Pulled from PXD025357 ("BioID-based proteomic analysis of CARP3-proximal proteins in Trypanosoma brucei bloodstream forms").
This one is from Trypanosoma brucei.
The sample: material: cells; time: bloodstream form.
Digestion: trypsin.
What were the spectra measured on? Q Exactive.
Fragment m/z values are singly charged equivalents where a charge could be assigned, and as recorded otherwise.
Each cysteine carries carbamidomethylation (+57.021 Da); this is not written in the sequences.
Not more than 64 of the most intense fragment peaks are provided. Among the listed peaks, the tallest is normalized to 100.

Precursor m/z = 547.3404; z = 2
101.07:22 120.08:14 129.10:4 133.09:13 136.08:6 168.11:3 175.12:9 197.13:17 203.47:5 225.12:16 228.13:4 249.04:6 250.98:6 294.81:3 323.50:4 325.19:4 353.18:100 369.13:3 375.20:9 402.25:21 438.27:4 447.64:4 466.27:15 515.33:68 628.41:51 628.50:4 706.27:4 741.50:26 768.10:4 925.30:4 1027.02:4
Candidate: (-17.03)-QLQLLLNIR (very high)
Modified residues: cyclisation to pyroglutamate on the N-terminus | Molecular formula: C50H88N14O13 | Explained intensity: 77% | Bonds covered: 6 of 8 | Protein match: Cilia- and flagella-associated protein 206 (Tb07.2F2.600, Q57VI3) | Residues: 266-274 | Species: Trypanosoma brucei
Fragment matches:
353.18 → b3
515.33 → y4
628.41 → y5
741.50 → y6
101.07 → imm(Q)
402.25 → y3
197.13 → a2
225.12 → b2
466.27 → b4
175.12 → y1
228.13 → internal-LN